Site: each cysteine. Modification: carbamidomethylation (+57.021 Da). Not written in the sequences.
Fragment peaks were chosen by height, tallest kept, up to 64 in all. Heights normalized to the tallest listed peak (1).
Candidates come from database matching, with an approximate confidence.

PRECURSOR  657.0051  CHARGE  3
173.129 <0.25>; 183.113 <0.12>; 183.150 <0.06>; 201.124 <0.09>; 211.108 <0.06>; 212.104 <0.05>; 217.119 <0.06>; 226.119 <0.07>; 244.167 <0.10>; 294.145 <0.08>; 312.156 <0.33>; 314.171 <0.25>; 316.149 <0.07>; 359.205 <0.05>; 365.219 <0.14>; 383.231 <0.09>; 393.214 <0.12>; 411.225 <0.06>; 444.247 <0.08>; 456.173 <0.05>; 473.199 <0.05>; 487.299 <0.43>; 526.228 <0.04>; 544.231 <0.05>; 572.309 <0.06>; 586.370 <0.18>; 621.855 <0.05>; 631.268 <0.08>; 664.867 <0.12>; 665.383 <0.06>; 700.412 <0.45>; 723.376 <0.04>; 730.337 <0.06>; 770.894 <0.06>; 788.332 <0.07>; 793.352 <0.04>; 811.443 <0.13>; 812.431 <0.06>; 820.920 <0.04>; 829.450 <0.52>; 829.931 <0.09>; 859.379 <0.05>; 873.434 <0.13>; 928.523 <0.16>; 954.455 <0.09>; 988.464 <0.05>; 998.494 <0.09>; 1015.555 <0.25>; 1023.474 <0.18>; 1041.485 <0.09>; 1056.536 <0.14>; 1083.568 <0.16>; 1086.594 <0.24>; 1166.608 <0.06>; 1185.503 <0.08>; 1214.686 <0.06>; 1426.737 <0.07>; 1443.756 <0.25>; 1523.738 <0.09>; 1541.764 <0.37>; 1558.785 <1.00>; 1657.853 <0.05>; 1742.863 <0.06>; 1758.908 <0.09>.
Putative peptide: [Gln->pyro-Glu]-QVTVDDNKASVENVSRPK [0.99]
Formula: C82H137N25O31
Calculated mass: 1967.9912 Da
Share of listed intensity explained: 73%
Backbone bonds with an ion: 14 of 17
From protein: Pyruvate carboxylase (SMACR_05967, A0A8S8ZUM7)
Position in protein: 1056-1073
Measured neutral mass: 1967.993 Da
Order taken from the database: Q1-V2, S15-R16, P17-K18
Fragment annotation:
244.167 y2
487.299 y4
586.370 y5
700.412 y6
829.450 y7
928.523 y8
1015.555 y9
1086.594 y10
1214.686 y11
664.867 y12++
1443.756 y13
1558.785 y14
1657.853 y15
1758.908 y16
211.108 b2
312.156 b3
411.225 b4
954.455 b9
1041.485 b10
811.443 y7-H2O
812.431 y7-NH3
1426.737 y13-NH3
1541.764 y14-NH3
770.894 y14-H2O++
820.920 y15-NH3++
294.145 b3-H2O
393.214 b4-H2O
1023.474 b10-H2O
183.113 a2
383.231 a4
173.129 internal VT-CO
201.124 internal VT
316.149 internal TVD
473.199 internal DDNK

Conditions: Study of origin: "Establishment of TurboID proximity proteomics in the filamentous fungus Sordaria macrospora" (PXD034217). The sample comes from Sordaria macrospora. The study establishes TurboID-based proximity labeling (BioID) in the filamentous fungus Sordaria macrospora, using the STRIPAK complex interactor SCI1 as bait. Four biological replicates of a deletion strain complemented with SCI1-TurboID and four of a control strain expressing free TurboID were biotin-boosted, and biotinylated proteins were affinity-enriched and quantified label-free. Conditions of this sample: material: mycelium; medium: Sordaria Westergaard's medium with 50 nM biotin and 40 mg/L arginine; time: 4 days growth; treatment: biotin boost 10 µM, 30 min; extract: biotin affinity purification (Strep-Tactin). enzyme=trypsin. For these measurements the instrument was Q Exactive HF. These are deconvoluted peaks, so an ion of higher charge, the precursor included, can appear at its 1+ m/z.